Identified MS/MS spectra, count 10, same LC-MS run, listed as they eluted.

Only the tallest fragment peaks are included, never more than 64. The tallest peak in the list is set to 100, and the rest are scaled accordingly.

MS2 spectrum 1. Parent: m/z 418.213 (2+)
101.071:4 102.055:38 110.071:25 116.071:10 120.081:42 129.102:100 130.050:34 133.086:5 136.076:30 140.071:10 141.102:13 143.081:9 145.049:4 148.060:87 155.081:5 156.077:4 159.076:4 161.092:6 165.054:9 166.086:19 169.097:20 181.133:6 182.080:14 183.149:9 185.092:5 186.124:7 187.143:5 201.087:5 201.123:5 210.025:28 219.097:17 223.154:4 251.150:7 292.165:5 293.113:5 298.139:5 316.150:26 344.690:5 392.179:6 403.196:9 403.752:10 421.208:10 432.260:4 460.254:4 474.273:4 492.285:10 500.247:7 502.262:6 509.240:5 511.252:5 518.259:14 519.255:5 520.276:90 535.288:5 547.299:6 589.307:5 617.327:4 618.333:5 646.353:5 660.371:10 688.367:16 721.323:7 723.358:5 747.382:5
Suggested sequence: KYEVPAE (very strong, 99%)
Source protein: 4'-phosphopantetheine phosphatase (PANK4, Q9NVE7)
Peak annotations: b4 = 520.276, y1 = 148.060, imm(E) = 102.055, y1-H2O = 130.050, imm(Y) = 136.076, y3 = 316.150, y2 = 219.097, b6 = 688.367, b3 = 421.208, a6 = 660.371, b3-H2O = 403.196, b4-H2O = 502.262, int(YEV) = 392.179, b2 = 292.165, b6++ = 344.690, y3-H2O = 298.139, y2-H2O = 201.087, b5 = 617.327

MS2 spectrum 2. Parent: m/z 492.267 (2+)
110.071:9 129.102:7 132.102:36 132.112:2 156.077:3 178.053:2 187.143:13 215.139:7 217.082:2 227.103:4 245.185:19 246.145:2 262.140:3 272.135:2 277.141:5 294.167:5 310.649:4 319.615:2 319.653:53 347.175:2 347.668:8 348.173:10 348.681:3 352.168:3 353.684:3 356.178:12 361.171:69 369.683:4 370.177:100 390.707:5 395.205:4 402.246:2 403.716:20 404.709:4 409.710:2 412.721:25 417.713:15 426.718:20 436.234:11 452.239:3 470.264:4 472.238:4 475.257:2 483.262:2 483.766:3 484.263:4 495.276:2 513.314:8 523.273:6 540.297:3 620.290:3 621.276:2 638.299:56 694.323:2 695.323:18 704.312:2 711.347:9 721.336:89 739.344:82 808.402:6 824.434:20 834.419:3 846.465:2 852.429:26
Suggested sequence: HRGTADTLL (very strong, 99%)
Source protein: Phosphatidylserine lipase ABHD16A (ABHD16A, O95870)
Peak annotations: b7++ = 370.177, b7-H2O = 721.336, b7 = 739.344, b7-H2O++ = 361.171, b6 = 638.299, b6++ = 319.653, y1 = 132.102, b8 = 852.429, a8 = 824.434, b8++ = 426.718, y2 = 245.185, b8-H2O++ = 417.713, int(TL-CO) = 187.143, imm(H) = 110.071, a7 = 711.347, int(TL) = 215.139, b5 = 523.273, b2 = 294.167, b2-NH3 = 277.141, b6-H2O++ = 310.649, b5++ = 262.140, b8-H2O = 834.419, b6-H2O = 620.290, b4 = 452.239, precursor-H2O++ M+1 = 483.766, b6-NH3 = 621.276, a5 = 495.276, precursor-H2O++ = 483.262, int(DT) = 217.082, y8 = 846.465

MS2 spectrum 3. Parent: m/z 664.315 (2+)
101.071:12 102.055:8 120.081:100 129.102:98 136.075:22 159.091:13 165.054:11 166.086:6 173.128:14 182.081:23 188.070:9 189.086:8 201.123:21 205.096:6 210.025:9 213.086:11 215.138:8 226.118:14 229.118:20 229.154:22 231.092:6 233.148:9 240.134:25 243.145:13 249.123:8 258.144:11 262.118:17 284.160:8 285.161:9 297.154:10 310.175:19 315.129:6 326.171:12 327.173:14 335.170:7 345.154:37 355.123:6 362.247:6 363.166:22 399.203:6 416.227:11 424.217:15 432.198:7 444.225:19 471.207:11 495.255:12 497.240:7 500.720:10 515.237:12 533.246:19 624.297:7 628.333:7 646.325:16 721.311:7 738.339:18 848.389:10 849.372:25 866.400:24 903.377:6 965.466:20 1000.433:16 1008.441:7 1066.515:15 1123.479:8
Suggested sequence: GGFTVQNEANKY (very strong, 99%)
Source protein: Fibrinogen beta chain (FGB, P02675)
Peak annotations: imm(F) = 120.081, b4-H2O = 345.154, y7-NH3 = 849.372, y7 = 866.400, y1 = 182.081, b4 = 363.166, imm(Y) = 136.075, int(TV) = 201.123, y8 = 965.466, b5-H2O = 444.225, y2 = 310.175, y6 = 738.339, b3 = 262.118, y3 = 424.217, y9 = 1066.515, int(TV-CO) = 173.128, int(NK) = 243.145, y4 = 495.255, imm(Q) = 101.071, y7-H2O = 848.389, int(FT) = 249.123, imm(E) = 102.055, a4 = 335.170, y5 = 624.297, y6-NH3 = 721.311, int(NEA) = 315.129, int(GF) = 205.096

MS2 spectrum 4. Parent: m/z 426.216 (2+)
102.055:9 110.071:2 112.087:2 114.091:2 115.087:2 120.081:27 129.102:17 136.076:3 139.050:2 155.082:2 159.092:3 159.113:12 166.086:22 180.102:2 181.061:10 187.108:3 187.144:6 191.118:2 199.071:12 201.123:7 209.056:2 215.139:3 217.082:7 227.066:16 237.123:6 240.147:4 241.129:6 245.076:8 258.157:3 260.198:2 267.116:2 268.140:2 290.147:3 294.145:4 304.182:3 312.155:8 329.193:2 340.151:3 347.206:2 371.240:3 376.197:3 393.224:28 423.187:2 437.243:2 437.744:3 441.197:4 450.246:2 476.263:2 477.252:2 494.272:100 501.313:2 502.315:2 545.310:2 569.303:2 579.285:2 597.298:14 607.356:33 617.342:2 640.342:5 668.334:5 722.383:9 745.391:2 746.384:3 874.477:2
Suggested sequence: EDITRAF (very strong, 99%)
Peak annotations: y4 = 494.272, y5 = 607.356, y3 = 393.224, imm(F) = 120.081, y1 = 166.086, b2-H2O = 227.066, b5-H2O = 597.298, a1 = 102.055, y6 = 722.383, b2 = 245.076, a2 = 217.082, y2 = 237.123, int(IT-CO) = 187.144, b6-H2O = 668.334, b4-H2O = 441.197, int(TR-H2O) = 240.147, y5++ = 304.182, int(TR) = 258.157, y3-NH3 = 376.197, b3-H2O = 340.151, int(IT) = 215.139, int(ITR) = 371.240, y4-H2O = 476.263, imm(R-NH3) = 112.087, int(TRA) = 329.193

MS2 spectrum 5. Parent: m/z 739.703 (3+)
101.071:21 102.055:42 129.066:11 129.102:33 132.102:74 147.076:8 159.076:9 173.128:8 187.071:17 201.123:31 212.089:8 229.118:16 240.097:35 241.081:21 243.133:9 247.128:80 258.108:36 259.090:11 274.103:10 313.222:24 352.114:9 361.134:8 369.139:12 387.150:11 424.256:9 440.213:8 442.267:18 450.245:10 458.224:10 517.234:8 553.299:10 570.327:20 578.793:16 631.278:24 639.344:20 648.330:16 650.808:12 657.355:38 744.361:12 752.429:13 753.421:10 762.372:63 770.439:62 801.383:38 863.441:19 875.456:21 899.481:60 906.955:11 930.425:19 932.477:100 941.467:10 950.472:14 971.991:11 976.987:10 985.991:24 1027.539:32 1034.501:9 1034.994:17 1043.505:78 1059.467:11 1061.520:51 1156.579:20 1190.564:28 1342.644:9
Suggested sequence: KAIEQSIEQEEGLNRSSADL (very strong, 99%)
Source protein: Syntaxin-1B (STX1B, P61266)
Peak annotations: y9 = 932.477, y2 = 247.128, b19++ = 1043.505, y1 = 132.102, y7 = 762.372, b7 = 770.439, b8 = 899.481, y10 = 1061.520, imm(E) = 102.055, b6 = 657.355, int(EQ) = 258.108, int(EQ-H2O) = 240.097, b9 = 1027.539, int(SI) = 201.123, y11 = 1190.564, b18++ = 985.991, b3 = 313.222, int(EE-H2O) = 241.081, imm(Q) = 101.071, y8 = 875.456, b10 = 1156.579, b6-H2O = 639.344, b5 = 570.327, b15++ = 863.441, b4 = 442.267, int(EG) = 187.071, b19-NH3++ = 1034.994, y2-H2O = 229.118, y6 = 648.330, b10++ = 578.793, b17++ = 950.472, b7-H2O = 752.429, int(EQE-H2O) = 369.139, y7-H2O = 744.361, y12-H2O++ = 650.808, int(EQE) = 387.150, b16++ = 906.955, int(EE) = 259.090, b8++ = 450.245, b18-H2O++ = 976.987, b17-H2O++ = 941.467, int(IEQS) = 458.224, int(SAD) = 274.103, b5-NH3 = 553.299, b12 = 1342.644, int(SA) = 159.076, b4-H2O = 424.256, int(IE) = 243.133, b19-H2O++ = 1034.501, int(SSAD) = 361.134, int(SI-CO) = 173.128

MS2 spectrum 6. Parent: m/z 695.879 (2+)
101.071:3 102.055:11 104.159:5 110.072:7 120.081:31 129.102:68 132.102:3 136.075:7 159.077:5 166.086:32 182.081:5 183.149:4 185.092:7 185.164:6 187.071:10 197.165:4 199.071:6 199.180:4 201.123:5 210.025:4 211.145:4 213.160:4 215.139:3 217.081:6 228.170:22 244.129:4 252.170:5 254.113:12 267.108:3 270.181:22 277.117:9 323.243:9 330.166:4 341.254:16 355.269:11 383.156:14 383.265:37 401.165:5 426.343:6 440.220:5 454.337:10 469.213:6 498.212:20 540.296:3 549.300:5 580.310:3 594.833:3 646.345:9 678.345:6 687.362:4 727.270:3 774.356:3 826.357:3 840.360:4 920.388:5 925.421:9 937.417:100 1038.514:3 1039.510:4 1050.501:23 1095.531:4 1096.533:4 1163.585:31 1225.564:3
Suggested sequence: VKLLPLNDC(cam)RY (very strong, 99%)
Source protein: Cofilin-2 (CFL2, Q9Y281)
Peak annotations: y7 = 937.417, y9 = 1163.585, y8 = 1050.501, b2 = 228.170, y3 = 498.212, b3 = 341.254, int(KLL) = 355.269, b4 = 454.337, b3-H2O = 323.243, y10++ = 646.345, imm(Y) = 136.075, y7++ = 469.213, a4 = 426.343, y1 = 182.081, y7-NH3 = 920.388, precursor-NH3++ = 687.362, y6 = 840.360, b2-NH3 = 211.145

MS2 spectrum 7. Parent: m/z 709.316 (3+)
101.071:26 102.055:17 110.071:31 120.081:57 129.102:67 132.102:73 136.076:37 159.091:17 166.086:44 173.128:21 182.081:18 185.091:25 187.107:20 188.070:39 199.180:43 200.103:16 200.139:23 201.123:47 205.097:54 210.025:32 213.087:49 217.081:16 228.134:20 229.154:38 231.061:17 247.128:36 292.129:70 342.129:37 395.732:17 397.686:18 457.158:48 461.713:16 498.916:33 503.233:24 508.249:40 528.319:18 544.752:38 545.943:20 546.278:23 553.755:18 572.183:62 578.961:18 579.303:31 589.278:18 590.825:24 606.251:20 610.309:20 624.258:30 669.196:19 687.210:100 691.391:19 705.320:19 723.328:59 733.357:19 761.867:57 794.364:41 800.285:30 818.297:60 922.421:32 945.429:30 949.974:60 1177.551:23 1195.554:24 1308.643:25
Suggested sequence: EHDLEVAQTTALPDEDDDL (strong, 90%)
Source protein: GTP-binding nuclear protein Ran (RAN, P62826)
Peak annotations: int(PDEDDD) = 687.210, y1 = 132.102, int(PDEDD) = 572.183, y7 = 818.297, b6 = 723.328, int(PDED) = 457.158, b7 = 794.364, int(PDE) = 342.129, y2 = 247.128, b8 = 922.421, imm(H) = 110.071, y7-H2O = 800.285, b5 = 624.258, imm(Q) = 101.071, b12 = 1308.643, b9-H2O++ = 503.233, b11 = 1195.554, b11-H2O = 1177.551, b5-H2O = 606.251, b6-H2O = 705.320, b10-H2O++ = 553.755, b11-H2O++ = 589.278, b7++ = 397.686, a1 = 102.055, b8++ = 461.713

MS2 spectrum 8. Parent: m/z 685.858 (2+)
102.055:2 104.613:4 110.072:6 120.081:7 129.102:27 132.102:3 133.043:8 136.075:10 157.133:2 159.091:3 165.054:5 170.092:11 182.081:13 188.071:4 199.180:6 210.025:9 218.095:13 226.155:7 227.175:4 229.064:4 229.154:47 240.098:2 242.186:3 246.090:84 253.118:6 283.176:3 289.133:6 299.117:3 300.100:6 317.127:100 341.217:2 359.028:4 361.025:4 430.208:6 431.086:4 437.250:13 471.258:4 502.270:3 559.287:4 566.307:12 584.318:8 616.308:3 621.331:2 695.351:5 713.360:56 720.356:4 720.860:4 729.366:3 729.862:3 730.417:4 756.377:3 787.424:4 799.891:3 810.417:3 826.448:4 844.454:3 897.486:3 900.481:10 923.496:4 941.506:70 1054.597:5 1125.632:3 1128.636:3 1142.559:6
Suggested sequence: NMAIPGGPKFEPL (very strong, 99%)
Source protein: Pre-mRNA-processing-splicing factor 8 (PRPF8, Q6P2Q9)
Peak annotations: b3 = 317.127, b2 = 246.090, y9 = 941.506, y2 = 229.154, int(PGGPK) = 437.250, a2 = 218.095, int(PGGPKF) = 584.318, imm(F) = 120.081, int(PK) = 226.155, b3-NH3 = 300.100, b11 = 1142.559, b4 = 430.208, a3 = 289.133, y10 = 1054.597, y6 = 730.417, y7 = 787.424, b8-H2O = 720.356, b2-NH3 = 229.064, y9++ = 471.258, y8-H2O = 826.448, y9-H2O = 923.496, int(GPK) = 283.176, y8 = 844.454, b3-H2O = 299.117, y1 = 132.102, y11 = 1125.632, imm(E) = 102.055

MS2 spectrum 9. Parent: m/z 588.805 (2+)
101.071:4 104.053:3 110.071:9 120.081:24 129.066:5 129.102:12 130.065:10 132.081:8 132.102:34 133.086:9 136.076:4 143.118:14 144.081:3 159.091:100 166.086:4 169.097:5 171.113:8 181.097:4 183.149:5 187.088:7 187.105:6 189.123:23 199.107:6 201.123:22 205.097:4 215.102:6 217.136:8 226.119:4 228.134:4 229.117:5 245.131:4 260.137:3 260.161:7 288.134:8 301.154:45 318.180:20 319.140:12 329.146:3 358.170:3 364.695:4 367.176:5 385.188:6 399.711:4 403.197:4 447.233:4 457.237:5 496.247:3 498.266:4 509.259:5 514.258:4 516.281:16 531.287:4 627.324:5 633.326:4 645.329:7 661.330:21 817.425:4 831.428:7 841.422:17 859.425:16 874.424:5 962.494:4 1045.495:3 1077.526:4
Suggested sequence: VDNKGFPTWL (very strong, 99%)
Source protein: Ezrin (EZR, P15311)
Peak annotations: imm(W) = 159.091, a3 = 301.154, y1 = 132.102, imm(F) = 120.081, b6 = 661.330, y2 = 318.180, b8-H2O = 841.422, b8 = 859.425, y4 = 516.281, int(PT-CO) = 171.113, int(TW) = 288.134, y5-H2O = 645.329, y7-NH3 = 831.428, int(PTW) = 385.188, a2 = 187.105, int(PT) = 199.107, b2 = 215.102, b4 = 457.237, int(PTW-H2O) = 367.176, y9 = 1077.526, int(PT-H2O) = 181.097, b5 = 514.258, y8 = 962.494, y4-H2O = 498.266, int(NKGF) = 447.233, int(GF) = 205.097, int(GFPT) = 403.197, b5-H2O = 496.247, b9 = 1045.495, b3 = 329.146, int(TW-CO) = 260.137, int(DNK) = 358.170

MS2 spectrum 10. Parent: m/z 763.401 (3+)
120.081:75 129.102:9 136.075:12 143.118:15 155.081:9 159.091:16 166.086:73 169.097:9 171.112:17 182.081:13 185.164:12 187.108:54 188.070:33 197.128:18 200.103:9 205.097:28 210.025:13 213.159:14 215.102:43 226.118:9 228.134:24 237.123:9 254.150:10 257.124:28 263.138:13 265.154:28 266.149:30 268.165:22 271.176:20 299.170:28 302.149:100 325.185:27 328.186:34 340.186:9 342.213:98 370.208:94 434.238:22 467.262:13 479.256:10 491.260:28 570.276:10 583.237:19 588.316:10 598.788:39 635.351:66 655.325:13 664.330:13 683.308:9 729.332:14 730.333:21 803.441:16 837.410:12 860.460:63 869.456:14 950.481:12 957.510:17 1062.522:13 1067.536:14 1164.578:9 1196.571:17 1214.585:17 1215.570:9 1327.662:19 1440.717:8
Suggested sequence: GLGAAPPAPAGPPPSSGGSGLLVDVF (strong, 90%)
Source protein: AP-2 complex subunit alpha-2 (AP2A2, O94973)
Peak annotations: a5 = 342.213, b5 = 370.208, imm(F) = 120.081, y1 = 166.086, b8 = 635.351, b11 = 860.460, int(LVD) = 328.186, int(APP) = 266.149, b4 = 299.170, y2 = 265.154, int(PPAPAG) = 491.260, b3 = 228.134, int(PPAPA) = 434.238, a4 = 271.176, b2 = 171.112, b12 = 957.510, b10 = 803.441, a2 = 143.118, b6 = 467.262, int(GAA) = 200.103, int(PAG) = 226.118

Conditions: The sample was prepared from Homo sapiens. Experimental condition: material: prefrontal cortex, sarkosyl-insoluble filament extract; clinical group: FTLD-TDP type C; extract: sarkosyl-insoluble, chymotrypsin digest; fraction: 1. The digesting enzyme was chymotrypsin. The mass spectrometer used was Q Exactive Plus, with HCD as the fragmentation method.